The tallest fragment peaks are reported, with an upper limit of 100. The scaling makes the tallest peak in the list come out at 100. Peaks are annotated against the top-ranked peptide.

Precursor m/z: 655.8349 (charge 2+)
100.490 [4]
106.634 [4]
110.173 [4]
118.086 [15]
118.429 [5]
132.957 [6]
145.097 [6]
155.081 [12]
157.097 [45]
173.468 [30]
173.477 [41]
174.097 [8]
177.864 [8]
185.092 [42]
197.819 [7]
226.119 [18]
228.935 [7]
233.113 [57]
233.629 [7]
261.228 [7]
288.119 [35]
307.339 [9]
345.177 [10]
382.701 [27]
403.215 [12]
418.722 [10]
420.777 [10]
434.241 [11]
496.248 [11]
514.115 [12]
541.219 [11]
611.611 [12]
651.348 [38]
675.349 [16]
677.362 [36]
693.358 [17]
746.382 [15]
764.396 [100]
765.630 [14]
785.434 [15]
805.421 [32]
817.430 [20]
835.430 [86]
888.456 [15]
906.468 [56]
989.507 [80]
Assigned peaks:
118.086: y1 +V
233.113: y2 +D
185.092: b2 +SP
693.358: b8
764.396: b9 +A
835.430: b10 +A
906.468: b11 +A
675.349: b8-H2O
746.382: b9-H2O
888.456: b11-H2O
989.507: b12-H2O
157.097: a2
288.119: internal TAD
434.241: internal PPPAA
Peptide candidates:
- SPPPAATAAAATADV, probability 99%
Formula: C56H91N15O21
Share of listed intensity explained: 57%
Bond coverage: 7 of 14
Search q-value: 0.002
Protein match: Signal transducing adapter molecule 1 (STAM, Q92783)
Position in protein: 481-495
Protein's organism: Homo sapiens

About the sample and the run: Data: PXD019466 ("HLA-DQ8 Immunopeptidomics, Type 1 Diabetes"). The biological source of the sample is Homo sapiens. Experimental condition: material: B lymphoblastoid cells (EBV-transformed), HLA-DQ8 immunopurified peptides; extract: anti-HLA-DQ immunoaffinity, acid elution. The experiment did not involve protease digestion of the sample. Instrument for these spectra: Orbitrap Fusion.